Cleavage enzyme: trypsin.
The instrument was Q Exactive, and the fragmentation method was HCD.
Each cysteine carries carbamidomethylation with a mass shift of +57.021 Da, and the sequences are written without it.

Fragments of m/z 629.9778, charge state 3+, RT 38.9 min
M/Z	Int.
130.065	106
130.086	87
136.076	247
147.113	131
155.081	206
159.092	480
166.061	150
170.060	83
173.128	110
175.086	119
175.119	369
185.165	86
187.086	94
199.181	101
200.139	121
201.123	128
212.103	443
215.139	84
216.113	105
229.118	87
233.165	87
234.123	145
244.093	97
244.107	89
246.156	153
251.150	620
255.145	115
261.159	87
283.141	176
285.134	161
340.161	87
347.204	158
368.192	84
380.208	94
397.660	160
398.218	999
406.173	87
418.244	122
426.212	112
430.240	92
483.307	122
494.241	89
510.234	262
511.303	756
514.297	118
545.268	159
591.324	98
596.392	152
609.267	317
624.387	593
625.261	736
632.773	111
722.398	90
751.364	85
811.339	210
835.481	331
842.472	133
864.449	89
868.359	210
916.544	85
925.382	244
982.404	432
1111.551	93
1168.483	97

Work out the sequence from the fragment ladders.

The precursor is at m/z 629.9778, its charge is 3+, and its neutral mass is 1886.912 Da.

Beginning at water plus a proton (19.018), read the y ions from the C-terminus:
y1 175.119: +156.101 = R
y2 246.156: +71.037 = A
y3 347.204: +101.048 = T
y4 510.234: +163.030 = M(+31.99)
y5 625.261: +115.027 = D
y6 811.339: +186.078 = W
y7 868.359: +57.020 = G
y8 925.382: +57.023 = G
y9 982.404: +57.022 = G
Gap from the last y ion to MH+: 905.51 = residues left unassigned

b series (read from the N-terminus; start 1.007, a proton):
b2 251.150: +250.143 = maybe H + L/I; order not shown
b3 398.218: +147.068 = F
b4 511.303: +113.085 = L/I
b5 624.387: +113.084 = L/I
b 835.481: +211.094 = maybe N + P; order not shown

Given the precursor mass, the b ion at 835.481 and the y ion at 982.404 break bonds that are 71.04 apart: A

Reading, N- to C-terminus: <250.143>FLL<211.094>AGGGWDM[+31.9898]TAR (unresolved stretches are given as masses). Mass does not tell L from I, so L stands for either.

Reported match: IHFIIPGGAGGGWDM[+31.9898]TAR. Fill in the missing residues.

IH weighs 250.143, for the gap of 250.143.
PGG weighs 211.096, for the gap of 211.094.
Calculated mass 1886.910 Da; observed 1886.912 Da.

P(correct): 90%
Ion assignments: 175.119 (y1) | 246.156 (y2) | 347.204 (y3) | 510.234 (y4) | 625.261 (y5) | 811.339 (y6) | 406.173 (y6(2+)) | 868.359 (y7) | 925.382 (y8) | 982.404 (y9) | 632.773 (y13(2+)) | 251.150 (b2) | 398.218 (b3) | 511.303 (b4) | 624.387 (b5) | 835.481 (b8) | 418.244 (b8(2+)) | 397.660 (y6-NH3(2+)) | 380.208 (b3-H2O) | 483.307 (a4) | 596.392 (a5) | 155.081 (internal PG) | 212.103 (internal PGG) | 216.113 (internal GW-CO) | 233.165 (internal FI-CO) | 244.107 (internal GW) | 261.159 (internal FI) | 283.141 (internal PGGA) | 285.134 (internal HF) | 340.161 (internal PGGAG) | 159.092 (immonium W)